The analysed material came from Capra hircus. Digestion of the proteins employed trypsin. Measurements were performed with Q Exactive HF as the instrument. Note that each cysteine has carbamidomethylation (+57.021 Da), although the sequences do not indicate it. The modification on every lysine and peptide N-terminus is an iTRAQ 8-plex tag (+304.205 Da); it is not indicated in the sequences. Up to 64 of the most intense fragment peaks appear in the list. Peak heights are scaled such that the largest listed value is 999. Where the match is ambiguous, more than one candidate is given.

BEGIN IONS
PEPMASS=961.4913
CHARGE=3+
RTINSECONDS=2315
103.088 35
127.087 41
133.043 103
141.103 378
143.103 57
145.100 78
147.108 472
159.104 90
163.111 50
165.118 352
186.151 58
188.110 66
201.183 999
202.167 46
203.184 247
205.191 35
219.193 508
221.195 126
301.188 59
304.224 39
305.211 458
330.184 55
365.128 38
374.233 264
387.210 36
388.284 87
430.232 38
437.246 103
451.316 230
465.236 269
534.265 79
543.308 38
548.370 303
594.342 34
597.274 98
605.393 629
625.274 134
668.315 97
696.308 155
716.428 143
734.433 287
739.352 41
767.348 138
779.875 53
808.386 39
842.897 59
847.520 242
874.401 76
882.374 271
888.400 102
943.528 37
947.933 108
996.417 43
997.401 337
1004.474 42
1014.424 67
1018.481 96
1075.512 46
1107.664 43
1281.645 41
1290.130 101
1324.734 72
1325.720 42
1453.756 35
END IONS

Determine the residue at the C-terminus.
K (lysine).

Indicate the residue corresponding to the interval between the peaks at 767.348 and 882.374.
Difference 115.026, in line with aspartate (D) (residue mass 115.027).

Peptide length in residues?
A total of 17 residues.

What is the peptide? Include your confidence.
CCAADDKEGCFLLEGPK [99%]

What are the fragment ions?
y3 at 605.39; tag ion at 305.21; b6 at 997.40; y2 at 548.37; y4 at 734.43; b5 at 882.37; b1 at 465.24; y5 at 847.52; y1 at 451.32; b3 at 696.31; y4-H2O at 716.43; b4 at 767.35; b2 at 625.27; a1 at 437.25; immonium C(cam) at 133.04; b10(2+) at 888.40; a2 at 597.27; a3 at 668.32; b12(2+) at 1018.48; y9 at 1324.73; b8(2+) at 779.88; y7 at 1107.66; a4 at 739.35; b9(2+) at 808.39; internal GCF at 365.13; y11(2+) at 943.53; y10 at 1453.76

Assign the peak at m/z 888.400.
Ion b10(2+) is the peak at m/z 888.400: the first 10 residues (CCAADDKEGC), charge 2+.

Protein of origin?
Albumin (B3VHM9), residues 557 to 573; number of other genes with the same peptide: 1.

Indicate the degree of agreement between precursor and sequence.
Calculated m/z: 961.4920; error: -0.7 ppm.